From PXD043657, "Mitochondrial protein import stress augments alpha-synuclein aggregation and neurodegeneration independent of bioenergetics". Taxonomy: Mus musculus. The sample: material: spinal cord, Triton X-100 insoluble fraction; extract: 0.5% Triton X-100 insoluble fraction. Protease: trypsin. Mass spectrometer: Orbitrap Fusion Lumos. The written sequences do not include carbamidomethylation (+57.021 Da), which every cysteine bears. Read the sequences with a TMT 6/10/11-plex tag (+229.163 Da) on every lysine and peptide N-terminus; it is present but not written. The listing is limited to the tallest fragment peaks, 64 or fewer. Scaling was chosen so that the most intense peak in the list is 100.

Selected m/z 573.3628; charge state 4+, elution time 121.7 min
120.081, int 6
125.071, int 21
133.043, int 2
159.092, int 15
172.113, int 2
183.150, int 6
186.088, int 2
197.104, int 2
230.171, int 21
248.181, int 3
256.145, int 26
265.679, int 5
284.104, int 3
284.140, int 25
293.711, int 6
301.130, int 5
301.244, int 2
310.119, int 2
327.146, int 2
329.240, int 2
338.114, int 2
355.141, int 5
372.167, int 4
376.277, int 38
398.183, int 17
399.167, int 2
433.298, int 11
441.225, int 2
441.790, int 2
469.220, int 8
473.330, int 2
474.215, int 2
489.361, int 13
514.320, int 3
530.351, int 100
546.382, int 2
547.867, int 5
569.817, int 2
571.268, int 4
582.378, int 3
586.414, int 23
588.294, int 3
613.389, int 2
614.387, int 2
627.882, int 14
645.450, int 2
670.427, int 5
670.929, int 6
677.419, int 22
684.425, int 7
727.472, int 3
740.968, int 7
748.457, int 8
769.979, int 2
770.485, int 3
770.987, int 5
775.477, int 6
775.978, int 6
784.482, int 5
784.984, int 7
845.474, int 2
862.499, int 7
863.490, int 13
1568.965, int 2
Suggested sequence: VGQVIRVICILSHPIK
Chance of being right: 99%
Runners-up: none close
Mods: only the fixed ones | Elemental formula: C99[13C]8H186N26[15N]2O24S | Calculated mass: 2289.4125 Da | Mass error: +4.2 ppm | Bonds covered: 12 of 15 | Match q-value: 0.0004 | Organism: Mus musculus | Precursor neutral mass: 2289.422 Da | Stretches of unproven order: G2-Q3, I5-R6, V7-I8
Annotated peaks:
ion	m/z
imm C(cam)	133.043
intact tag	230.171
y3^2	293.711
a1	301.244
b1	329.240
y1	376.277
b6^2	441.790
y2	489.361
b3	514.320
b8^2	547.867
y3	586.414
b4	613.389
b9^2	627.882
b10^2	684.425
b11^2	740.968
b12-H2O^2	775.477
b12-H2O^2 isotope	775.978
b12^2	784.482
b12^2 isotope	784.984